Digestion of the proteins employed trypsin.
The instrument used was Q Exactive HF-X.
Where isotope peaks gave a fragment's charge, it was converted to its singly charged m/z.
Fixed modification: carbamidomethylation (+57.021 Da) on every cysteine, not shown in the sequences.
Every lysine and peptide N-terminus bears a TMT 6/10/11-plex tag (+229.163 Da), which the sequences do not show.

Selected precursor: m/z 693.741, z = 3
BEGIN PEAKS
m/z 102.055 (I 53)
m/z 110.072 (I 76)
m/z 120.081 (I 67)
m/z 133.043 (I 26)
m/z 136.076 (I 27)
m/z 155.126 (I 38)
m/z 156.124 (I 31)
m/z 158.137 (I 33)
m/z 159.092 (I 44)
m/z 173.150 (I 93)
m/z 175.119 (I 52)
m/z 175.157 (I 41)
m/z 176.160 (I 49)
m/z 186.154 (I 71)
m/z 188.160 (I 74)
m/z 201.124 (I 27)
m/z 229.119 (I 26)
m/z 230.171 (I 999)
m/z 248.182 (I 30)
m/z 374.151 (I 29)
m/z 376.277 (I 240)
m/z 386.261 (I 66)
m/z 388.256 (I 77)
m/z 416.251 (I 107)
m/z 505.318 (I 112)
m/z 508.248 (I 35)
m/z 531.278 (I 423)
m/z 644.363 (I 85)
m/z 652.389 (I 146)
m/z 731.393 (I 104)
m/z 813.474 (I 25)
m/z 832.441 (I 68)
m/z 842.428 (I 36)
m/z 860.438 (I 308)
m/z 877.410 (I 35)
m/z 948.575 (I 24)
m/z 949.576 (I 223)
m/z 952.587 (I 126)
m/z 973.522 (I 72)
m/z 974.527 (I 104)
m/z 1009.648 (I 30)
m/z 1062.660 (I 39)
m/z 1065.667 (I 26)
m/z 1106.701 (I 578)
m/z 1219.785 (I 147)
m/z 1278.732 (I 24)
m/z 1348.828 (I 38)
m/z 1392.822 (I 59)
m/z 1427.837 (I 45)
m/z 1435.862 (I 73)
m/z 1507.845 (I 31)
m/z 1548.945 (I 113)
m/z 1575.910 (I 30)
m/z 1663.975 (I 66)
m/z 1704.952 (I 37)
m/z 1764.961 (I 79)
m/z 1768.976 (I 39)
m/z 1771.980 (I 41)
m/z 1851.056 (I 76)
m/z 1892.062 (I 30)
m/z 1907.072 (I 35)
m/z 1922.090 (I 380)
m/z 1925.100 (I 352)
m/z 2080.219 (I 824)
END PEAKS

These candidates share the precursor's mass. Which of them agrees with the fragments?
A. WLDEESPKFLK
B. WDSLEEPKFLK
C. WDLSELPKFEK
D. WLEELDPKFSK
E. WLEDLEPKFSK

Answer: C
The b and y ions that match come to 5 for A, 9 for B, 17 for C, 3 for D and 3 for E.

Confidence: 0.99
Annotation:
y1: 376.277
y2: 505.318
y3: 652.389
y4: 1009.648
y5: 1106.701
y6: 1219.785
y7: 1348.828
y8: 1435.862
y9: 1548.945
y10: 1663.975
b1: 416.251
b2: 531.278
b3: 644.363
b4: 731.393
b5: 860.438
b6: 973.522
b8: 1427.837
b5-H2O: 842.428
a1: 388.256
a5: 832.441
immonium E: 102.055
immonium F: 120.081
immonium W: 159.092
whole tag: 230.171